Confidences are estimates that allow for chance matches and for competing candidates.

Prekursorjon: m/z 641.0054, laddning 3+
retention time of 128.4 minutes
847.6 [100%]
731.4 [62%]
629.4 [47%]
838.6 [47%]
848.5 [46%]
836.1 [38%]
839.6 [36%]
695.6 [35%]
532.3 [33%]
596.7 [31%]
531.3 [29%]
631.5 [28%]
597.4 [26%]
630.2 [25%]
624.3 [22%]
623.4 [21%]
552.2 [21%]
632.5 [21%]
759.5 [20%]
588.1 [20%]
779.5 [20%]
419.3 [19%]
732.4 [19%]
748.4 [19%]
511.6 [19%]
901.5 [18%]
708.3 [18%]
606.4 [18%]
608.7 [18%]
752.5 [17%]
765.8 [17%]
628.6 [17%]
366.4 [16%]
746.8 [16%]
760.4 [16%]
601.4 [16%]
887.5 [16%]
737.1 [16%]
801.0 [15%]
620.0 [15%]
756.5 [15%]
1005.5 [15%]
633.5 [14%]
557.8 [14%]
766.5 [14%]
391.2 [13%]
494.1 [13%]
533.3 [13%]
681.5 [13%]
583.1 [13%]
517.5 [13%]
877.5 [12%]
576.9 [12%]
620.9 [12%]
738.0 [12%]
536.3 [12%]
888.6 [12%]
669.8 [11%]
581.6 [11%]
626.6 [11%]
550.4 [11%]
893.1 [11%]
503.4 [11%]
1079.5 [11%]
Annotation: 391.2: b3, 419.3: y4, 494.1: y9++, 531.3: b5-H2O, 532.3: y5, 533.3: y5 iso1, 631.5: y6, 695.6: b13++, 731.4: b7-H2O, 732.4: b7-H2O iso1, 759.5: y7, 847.6: y16++, 887.5: y8, 888.6: y8 iso1
What it could be:
1) NLYGTSLDAVQQVINTGK 99%
PTMs: none
Precursor mass error: -0.5 ppm
Intensity explained: 31%
Backbone bonds with an ion: 8 of 17
Measured neutral mass: 1919.994 Da
Stretches of unproven order: N1-L2, G4-A9, N15-K18

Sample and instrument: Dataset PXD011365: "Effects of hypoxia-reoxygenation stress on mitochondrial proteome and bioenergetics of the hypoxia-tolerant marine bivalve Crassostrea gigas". Organism of origin: Magallana gigas. Experimental condition: material: gill mitochondria; extract: phosphoprotein-enriched mitochondrial proteins. The digesting enzyme was trypsin. Fragmentation mode: CID. Fragment m/z values are accurate only to about 0.5.